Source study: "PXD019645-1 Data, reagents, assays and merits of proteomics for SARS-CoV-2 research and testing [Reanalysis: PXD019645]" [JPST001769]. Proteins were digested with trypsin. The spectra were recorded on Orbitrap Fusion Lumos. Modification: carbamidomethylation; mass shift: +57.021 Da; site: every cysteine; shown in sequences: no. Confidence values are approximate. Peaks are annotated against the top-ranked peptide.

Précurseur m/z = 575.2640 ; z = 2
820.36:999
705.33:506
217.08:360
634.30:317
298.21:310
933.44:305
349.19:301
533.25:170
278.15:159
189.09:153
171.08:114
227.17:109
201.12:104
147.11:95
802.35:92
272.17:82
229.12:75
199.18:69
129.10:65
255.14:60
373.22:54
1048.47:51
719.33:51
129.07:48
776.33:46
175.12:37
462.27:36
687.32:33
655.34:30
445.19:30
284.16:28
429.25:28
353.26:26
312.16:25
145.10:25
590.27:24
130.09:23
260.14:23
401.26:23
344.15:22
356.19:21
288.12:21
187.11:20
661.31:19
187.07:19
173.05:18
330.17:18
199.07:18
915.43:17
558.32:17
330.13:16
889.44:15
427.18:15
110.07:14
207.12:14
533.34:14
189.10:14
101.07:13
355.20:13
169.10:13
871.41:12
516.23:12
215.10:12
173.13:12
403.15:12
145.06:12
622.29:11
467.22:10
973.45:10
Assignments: 175.12 = y1+ | 272.17 = y2+ | 373.22 = y3+ | 533.25 = y4+ | 634.30 = y5+ | 705.33 = y6+ | 820.36 = y7+ | 933.44 = y8+ | 467.22 = y8++ | 1048.47 = y9+ | 217.08 = b2+ | 330.17 = b3+ | 445.19 = b4+ | 516.23 = b5+ | 255.14 = y2-NH3+ | 356.19 = y3-NH3+ | 687.32 = y6-H2O+ | 802.35 = y7-H2O+ | 915.43 = y8-H2O+ | 199.07 = b2-H2O+ | 312.16 = b3-H2O+ | 427.18 = b4-H2O+ | 189.09 = a2+ | 187.07 = int. DA | 201.12 = int. DI-CO | 229.12 = int. DI | 288.12 = int. DAT
First choice: TDIDATCTPR
Confidence: 0.99
Chemical formula: C45H76N14O19S
Theoretical neutral mass: 1148.5132 Da
Precursor mass error: +0.2 ppm
Share of listed intensity explained: 65%
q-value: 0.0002
Observed mass: 1148.513 Da
Stretches of unproven order: none